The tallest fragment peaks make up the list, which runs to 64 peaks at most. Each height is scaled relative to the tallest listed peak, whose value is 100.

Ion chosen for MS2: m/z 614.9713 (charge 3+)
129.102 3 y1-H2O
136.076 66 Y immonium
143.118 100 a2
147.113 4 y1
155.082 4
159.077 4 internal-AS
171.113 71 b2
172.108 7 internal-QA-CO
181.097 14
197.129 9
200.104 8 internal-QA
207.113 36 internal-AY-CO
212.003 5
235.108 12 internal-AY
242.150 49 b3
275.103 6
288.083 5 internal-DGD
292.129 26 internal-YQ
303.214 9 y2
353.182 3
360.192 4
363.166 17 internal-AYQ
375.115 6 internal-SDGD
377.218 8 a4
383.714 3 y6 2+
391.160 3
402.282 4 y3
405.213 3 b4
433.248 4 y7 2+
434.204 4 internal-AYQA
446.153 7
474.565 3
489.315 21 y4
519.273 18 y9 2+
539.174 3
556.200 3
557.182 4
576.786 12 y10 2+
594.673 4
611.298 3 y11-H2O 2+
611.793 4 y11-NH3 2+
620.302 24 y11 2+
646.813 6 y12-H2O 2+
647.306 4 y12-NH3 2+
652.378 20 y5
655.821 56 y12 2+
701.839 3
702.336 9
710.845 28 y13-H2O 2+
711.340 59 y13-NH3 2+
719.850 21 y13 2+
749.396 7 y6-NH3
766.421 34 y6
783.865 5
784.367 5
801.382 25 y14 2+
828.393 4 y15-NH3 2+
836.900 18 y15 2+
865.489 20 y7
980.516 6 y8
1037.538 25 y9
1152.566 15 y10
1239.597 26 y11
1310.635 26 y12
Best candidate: GLAYQASDGDVNYSVRK - 99%
Formula: C79H123N23O28; Theoretical neutral mass: 1841.8908 Da; Precursor error: +0.7 ppm; Backbone bonds with an ion: 15 of 16; Source protein: Cysteine--tRNA ligase (cysS, Q0KCA9); Residues: 134-150; Organism: Cupriavidus necator; Order taken from the database: G1-L2

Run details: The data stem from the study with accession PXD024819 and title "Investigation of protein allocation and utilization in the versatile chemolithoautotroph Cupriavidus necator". The sample was taken from Cupriavidus necator H16. The sample: strain: H16 (DSM 428); genome: GCA_000009285.2; material: whole cells; setting: chemostat steady state; medium: minimal medium, ammonium limitation (fructose carbon source); dilution rate: 0.20 per hour. The protease here was trypsin. Recorded with HCD fragmentation (instrument: Q Exactive HF).